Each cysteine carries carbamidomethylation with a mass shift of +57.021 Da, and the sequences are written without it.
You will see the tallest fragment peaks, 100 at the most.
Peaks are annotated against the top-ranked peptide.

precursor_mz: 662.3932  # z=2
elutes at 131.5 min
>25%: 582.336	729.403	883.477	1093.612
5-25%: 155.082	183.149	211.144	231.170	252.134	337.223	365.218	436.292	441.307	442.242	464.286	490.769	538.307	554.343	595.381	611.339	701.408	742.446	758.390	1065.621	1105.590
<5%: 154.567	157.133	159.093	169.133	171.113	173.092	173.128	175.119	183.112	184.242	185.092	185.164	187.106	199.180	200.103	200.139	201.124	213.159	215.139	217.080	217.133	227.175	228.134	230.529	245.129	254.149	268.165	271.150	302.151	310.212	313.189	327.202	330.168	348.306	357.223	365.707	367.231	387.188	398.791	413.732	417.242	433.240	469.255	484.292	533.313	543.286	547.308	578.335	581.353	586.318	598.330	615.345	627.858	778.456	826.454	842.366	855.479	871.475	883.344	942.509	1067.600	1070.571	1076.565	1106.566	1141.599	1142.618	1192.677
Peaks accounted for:
155.082: int. PG
183.149: int. PL-CO
211.144: int. PL
213.159: y2-H2O
215.139: int. TI
217.133: int. FP-CO
231.170: y2
245.129: int. FP
252.134: int. PGP
268.165: int. GPL
271.150: b2
302.151: int. FPG
310.212: int. PLV
365.218: int. PGPL
367.231: int. GPLV
413.732: b7^2
433.240: b8-H2O^2
441.307: y4
442.242: b8^2
464.286: int. PGPLV
469.255: b4
490.769: b9^2
538.307: b10-H2O^2
547.308: b10^2
554.343: a5
582.336: b5
595.381: y6
701.408: a6
729.403: b6
742.446: y7
826.454: b7
855.479: a8
883.477: b8
1065.621: a10
1093.612: b10
1192.677: b11
Leading candidate: RNPTIFPGPLVL - confident, 99%
Mods: none
Chemical formula: C63H102N16O15
Monoisotopic mass: 1322.7711 Da
Intensity explained: 77%
Cleavages seen: 9 of 11
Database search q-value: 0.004
From protein: 2-oxoglutarate:ferredoxin oxidoreductase (aq_1166, O67228)
Location: 61-72
Termini: one end was not made by the enzyme

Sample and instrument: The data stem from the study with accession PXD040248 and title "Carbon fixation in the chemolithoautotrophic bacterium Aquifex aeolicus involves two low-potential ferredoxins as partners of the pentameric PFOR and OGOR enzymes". The biological source of the sample is Aquifex aeolicus. The sample: strain: VF5; material: cells; medium: SME mineral medium with H2/CO2 and thiosulfate; time: late exponential phase; extract: soluble fraction. Enzyme used for proteolysis: trypsin. Which instrument and fragmentation? Q Exactive and HCD.